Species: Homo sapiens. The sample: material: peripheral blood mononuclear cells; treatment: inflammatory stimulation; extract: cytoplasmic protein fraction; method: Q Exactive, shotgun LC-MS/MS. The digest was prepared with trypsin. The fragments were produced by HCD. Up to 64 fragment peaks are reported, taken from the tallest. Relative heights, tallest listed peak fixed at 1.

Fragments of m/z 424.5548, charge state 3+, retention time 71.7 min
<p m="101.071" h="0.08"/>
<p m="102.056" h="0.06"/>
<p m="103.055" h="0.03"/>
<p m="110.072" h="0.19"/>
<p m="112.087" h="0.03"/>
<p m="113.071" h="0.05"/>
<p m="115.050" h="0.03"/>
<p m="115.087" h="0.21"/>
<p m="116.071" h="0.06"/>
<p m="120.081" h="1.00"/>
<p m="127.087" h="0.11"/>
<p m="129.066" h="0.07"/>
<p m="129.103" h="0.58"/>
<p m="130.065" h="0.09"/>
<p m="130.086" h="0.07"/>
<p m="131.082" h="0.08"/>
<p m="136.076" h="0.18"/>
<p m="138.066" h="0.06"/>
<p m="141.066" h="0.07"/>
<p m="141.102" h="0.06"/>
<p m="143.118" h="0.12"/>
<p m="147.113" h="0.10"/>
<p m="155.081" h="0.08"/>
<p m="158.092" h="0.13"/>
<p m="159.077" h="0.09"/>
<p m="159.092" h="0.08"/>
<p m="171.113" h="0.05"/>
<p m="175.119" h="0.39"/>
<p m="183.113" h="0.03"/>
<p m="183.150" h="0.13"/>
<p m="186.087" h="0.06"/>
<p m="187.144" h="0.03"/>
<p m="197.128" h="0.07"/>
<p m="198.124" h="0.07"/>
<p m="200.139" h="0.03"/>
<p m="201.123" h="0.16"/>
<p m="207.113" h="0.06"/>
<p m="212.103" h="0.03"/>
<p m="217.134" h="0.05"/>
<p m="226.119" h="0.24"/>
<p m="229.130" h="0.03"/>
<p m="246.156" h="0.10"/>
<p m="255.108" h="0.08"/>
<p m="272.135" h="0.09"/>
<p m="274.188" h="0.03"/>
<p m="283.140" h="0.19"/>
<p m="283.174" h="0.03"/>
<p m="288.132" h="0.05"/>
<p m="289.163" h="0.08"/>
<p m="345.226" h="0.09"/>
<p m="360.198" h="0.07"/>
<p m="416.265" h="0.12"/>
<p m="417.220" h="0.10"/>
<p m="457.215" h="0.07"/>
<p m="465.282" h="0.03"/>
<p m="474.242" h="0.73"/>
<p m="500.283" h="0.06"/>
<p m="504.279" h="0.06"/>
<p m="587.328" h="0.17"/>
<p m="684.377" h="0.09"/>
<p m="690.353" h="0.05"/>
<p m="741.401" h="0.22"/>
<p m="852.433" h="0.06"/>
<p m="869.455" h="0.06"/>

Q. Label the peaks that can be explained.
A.
120.081,immonium F
474.242,y_5
175.119,y_1
226.119,internal-PQ
741.401,y_8
283.140,internal-PQG
587.328,y_6
158.092,y_1-NH3
143.118,internal-IG-CO
127.087,internal-GP-CO
417.220,y_4
159.077,b_2
272.135,y_2-NH3
684.377,y_7
131.082,a_2
101.071,immonium Q
155.081,internal-GP
289.163,y_2
360.198,y_3
141.066,b_2-H2O
457.215,y_5-NH3
129.066,internal-GA
198.124,internal-PQ-CO
186.087,internal-QG
852.433,y_9-NH3
869.455,y_9
171.113,internal-IG
288.132,b_3-H2O
115.050,internal-GG
112.087,immonium R-NH3

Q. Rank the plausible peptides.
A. ASFPQGPIGGANR
Reliability: 99%

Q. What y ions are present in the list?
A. y1, y2, y3, y4, y5, y6, y7, y8 and y9.

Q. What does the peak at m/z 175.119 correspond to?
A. It is y_1 at m/z 175.119: the last residue (R), charge 1+.